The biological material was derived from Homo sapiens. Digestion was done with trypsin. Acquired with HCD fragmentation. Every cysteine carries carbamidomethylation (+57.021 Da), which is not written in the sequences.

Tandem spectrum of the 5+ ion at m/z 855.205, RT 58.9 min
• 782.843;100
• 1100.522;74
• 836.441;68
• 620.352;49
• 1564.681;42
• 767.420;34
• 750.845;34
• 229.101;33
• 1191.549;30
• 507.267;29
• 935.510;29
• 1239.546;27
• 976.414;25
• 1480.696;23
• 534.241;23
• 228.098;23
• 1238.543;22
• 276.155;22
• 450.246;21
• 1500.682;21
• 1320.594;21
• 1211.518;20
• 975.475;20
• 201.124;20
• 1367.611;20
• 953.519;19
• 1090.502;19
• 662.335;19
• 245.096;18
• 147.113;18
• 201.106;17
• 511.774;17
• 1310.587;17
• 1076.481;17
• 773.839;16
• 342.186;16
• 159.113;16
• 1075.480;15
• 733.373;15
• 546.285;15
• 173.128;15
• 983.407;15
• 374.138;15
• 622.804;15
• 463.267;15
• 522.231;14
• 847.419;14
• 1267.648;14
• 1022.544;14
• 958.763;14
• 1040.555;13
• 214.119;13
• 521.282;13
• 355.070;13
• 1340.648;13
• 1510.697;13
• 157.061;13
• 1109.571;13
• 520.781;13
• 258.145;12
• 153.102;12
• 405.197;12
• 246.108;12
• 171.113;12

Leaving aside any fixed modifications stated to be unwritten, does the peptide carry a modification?
Yes, list oxidation on M27.

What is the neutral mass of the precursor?
4270.989 Da = 5 × (m/z − 1.00728).

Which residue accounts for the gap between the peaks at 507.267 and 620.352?
It works out to 113.085, which fits leucine or isoleucine (L/I) (residue mass 113.084).

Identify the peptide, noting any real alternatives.
VNVHGIFSVSSASLVEVHKSEENEEPM(+15.99)ETDQNAKEEEK
Conf.: 0.99

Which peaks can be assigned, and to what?
782.843 (y13^2); 836.441 (b8-H2O); 620.352 (b6); 1564.681 (y13); 767.420 (b7); 750.845 (y13-CH4SO^2); 1191.549 (y10); 507.267 (b5); 935.510 (b9-H2O); 534.241 (y4); 228.098 (internal SSA-H2O); 276.155 (y2); 450.246 (b4); 1500.682 (y13-CH4SO); 1320.594 (y11); 975.475 (y8); 201.124 (internal SL); 953.519 (b9); 1090.502 (y9); 662.335 (y5); 245.096 (internal PM(+15.99)); 147.113 (y1); 511.774 (b10-H2O^2); 773.839 (y13-H2O^2); 733.373 (y6); 173.128 (internal SL-CO); 374.138 (internal EPM(+15.99)); 522.231 (y13^3); 847.419 (y7); 1267.648 (b13-H2O); 1022.544 (b10-H2O); 958.763 (y24^3); 1040.555 (b10); 214.119 (b2); 521.282 (b10^2 isotope); 1109.571 (b11-H2O); 520.781 (b10^2); 258.145 (y2-H2O); 405.197 (y3); 246.108 (internal SSA); 171.113 (internal GI)

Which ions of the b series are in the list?
b2, b4, b5, b6, b7, b9 and b10.

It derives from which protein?
Heat shock 70 kDa protein 4 (HSPA4, P34932), residues 484 to 521.